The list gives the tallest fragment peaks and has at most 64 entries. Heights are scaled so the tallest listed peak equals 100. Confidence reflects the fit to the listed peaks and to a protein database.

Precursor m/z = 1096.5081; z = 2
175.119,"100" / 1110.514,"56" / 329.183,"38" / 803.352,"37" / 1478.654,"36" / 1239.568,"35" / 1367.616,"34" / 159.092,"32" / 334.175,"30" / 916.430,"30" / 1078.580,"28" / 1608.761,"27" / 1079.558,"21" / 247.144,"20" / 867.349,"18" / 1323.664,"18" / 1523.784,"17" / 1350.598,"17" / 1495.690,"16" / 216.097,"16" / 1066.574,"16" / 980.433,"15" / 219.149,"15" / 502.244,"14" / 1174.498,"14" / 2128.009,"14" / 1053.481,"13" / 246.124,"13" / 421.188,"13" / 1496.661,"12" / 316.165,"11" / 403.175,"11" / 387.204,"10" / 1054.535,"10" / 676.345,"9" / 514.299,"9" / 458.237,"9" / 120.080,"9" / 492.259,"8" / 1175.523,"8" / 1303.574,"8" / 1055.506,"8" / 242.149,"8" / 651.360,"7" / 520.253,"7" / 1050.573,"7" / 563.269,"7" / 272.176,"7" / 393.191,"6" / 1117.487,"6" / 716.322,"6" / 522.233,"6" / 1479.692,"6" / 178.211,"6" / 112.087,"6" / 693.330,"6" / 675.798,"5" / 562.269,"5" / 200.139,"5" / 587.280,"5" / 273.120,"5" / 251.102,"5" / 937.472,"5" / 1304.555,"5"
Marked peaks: y(1) +R = 175.119; y(3) +M[Oxidation]A = 393.191; y(4) +E = 522.233; y(7) +SEE = 867.349; y(8) +L = 980.433; y(9) +H = 1117.487; b(2) +VF = 247.144; b(3) +S = 334.175; b(4) +W = 520.253; y(4)-CH4SO = 458.237; y(5)-CH4SO = 587.280; y(6)-CH4SO = 716.322; y(7)-CH4SO = 803.352; y(8)-CH4SO = 916.430; y(10)-CH4SO = 1110.514; y(12)-CH4SO = 1367.616; y(14)-CH4SO = 1608.761; b(3)-H2O = 316.165; b(4)-H2O = 502.244; a(2) = 219.149; a(4) = 492.259; int. SWL = 387.204; int. FSW-H2O = 403.175; int. FSW = 421.188; immonium R-NH3 = 112.087; immonium F = 120.080; immonium W = 159.092
Peptide: VFSWLQQEGHLSEEEM[Oxidation]AR (confidence 0.99)
Formula: C95H142N26O32S
Error: +0.6 ppm
Backbone bonds with an ion: 9 of 17
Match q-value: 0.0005
Measured neutral mass: 2191.002 Da

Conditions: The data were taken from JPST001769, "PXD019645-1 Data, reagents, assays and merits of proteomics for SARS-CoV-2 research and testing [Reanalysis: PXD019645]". Digestion of the proteins employed trypsin. Instrument used: Orbitrap Fusion Lumos.